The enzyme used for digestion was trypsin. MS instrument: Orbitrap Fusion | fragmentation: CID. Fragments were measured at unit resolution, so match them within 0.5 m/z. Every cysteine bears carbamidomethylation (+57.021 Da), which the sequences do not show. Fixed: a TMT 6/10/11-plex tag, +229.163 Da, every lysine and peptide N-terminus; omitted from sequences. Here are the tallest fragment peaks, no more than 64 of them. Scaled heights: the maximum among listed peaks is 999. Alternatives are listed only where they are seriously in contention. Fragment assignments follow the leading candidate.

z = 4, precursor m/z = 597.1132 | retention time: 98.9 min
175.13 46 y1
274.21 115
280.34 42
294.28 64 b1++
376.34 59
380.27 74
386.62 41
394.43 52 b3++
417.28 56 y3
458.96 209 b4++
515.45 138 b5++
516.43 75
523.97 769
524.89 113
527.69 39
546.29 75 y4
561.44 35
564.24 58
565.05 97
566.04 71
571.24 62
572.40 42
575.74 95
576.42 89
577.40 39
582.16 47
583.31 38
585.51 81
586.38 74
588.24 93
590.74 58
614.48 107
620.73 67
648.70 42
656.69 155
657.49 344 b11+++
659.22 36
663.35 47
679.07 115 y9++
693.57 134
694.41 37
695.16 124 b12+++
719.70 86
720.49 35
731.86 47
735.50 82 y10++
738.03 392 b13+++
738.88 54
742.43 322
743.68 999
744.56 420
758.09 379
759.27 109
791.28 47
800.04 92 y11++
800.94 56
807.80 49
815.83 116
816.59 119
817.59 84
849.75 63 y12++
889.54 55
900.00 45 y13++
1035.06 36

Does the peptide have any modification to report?
Negative.

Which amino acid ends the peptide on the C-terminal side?
Residue: arginine (R).

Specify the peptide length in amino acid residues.
The peptide has 14 residues.

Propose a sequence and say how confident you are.
* KTVELPLNKEEIER (prob. 0.99)

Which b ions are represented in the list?
b1, b3, b4, b5, b11, b12 and b13.

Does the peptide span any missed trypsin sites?
2, C-terminal to K1 and K9.

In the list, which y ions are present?
y1, y3, y4, y9, y10, y11, y12 and y13.

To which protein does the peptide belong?
U3 small nucleolar RNA-associated protein 14 homolog A (UTP14A, Q9BVJ6), residues 114 to 127.